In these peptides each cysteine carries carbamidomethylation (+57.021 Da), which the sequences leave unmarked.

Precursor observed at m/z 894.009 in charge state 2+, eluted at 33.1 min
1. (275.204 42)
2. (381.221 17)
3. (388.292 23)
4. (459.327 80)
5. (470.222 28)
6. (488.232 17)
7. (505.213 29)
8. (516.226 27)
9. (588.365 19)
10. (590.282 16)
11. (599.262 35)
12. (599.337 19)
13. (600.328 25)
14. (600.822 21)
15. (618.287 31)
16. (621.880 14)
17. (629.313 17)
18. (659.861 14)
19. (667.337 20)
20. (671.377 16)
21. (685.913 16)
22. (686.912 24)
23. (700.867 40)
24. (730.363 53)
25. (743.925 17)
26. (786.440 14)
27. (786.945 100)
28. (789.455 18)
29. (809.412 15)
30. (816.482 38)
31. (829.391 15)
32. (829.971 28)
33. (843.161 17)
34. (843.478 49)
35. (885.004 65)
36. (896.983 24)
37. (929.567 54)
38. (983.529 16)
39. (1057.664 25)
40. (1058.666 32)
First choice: TLSDAEIKLEVEALKK (0.99)
PTMs: none
Formula: C79H139N19O27
Calculated mass: 1786.0088 Da
Bonds covered: 11 of 15
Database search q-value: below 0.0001
Precursor neutral mass: 1786.003 Da
Order not shown by the fragments: S3-D4, E6-I7, E10-V11
Matched peaks:
ion	m/z
y2	275.204
y3	388.292
y4	459.327
b5-H2O	470.222
b5	488.232
y5	588.365
b6-H2O	599.262
b11++	600.328
y12++	685.913
b7	730.363
y14++	786.945
y7	816.482
y15++	843.478
parent-H2O++	885.004
y8	929.567
y9	1057.664
y9 M+1	1058.666

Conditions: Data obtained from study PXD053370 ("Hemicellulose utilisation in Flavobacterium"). Sample origin: Flavobacterium sp. F52. Sample conditions: strain: DSM2064 (UW101); material: whole cells; medium: minimal A medium with xyloglucan. Cleaved with trypsin. The mass spectrometer was Orbitrap Fusion.